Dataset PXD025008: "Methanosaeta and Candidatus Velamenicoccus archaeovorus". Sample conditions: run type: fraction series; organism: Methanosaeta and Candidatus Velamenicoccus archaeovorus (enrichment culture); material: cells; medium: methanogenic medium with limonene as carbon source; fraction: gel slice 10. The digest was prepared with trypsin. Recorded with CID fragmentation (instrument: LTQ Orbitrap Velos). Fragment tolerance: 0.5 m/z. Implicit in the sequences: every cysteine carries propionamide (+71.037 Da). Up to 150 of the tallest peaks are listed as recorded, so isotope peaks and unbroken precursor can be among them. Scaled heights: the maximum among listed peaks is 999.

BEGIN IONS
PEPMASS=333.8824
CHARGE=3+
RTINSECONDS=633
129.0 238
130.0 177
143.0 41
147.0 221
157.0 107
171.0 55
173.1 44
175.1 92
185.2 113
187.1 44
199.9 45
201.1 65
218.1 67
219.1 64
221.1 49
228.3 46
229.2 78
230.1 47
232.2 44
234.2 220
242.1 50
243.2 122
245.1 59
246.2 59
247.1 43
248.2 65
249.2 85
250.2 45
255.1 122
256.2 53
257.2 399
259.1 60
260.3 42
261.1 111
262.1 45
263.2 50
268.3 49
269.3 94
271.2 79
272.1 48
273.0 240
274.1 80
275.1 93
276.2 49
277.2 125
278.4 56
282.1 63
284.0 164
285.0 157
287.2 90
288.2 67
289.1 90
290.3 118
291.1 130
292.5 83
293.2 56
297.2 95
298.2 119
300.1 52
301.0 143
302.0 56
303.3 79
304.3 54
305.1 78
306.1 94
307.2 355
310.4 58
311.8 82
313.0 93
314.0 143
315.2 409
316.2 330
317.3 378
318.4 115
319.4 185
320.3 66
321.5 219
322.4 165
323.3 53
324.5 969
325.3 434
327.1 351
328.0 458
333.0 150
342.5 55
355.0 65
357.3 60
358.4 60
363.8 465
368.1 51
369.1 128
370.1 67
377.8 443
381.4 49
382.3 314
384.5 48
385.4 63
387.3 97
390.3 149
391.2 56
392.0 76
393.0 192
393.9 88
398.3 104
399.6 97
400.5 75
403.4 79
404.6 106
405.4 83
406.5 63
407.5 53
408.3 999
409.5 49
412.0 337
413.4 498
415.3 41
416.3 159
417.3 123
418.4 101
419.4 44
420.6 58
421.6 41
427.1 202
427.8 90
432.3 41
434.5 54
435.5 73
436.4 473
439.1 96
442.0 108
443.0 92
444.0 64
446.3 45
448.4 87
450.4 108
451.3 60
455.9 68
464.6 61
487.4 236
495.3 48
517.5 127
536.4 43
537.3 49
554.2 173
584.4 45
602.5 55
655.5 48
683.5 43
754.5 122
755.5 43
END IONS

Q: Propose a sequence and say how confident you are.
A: RKIDAVAVK (firm, 99%)

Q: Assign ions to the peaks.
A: 147.0 = y(1), 246.2 = y(2), 317.3 = y(3), 416.3 = y(4), 487.4 = y(5), 398.3 = b(3), 683.5 = b(6), 754.5 = b(7), 377.8 = b(7)++, 257.2 = a(2) or b(4)++, 328.0 = precursor-H2O+++, 755.5 = b(7) 13C

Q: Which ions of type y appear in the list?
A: y1, y2, y3, y4 and y5.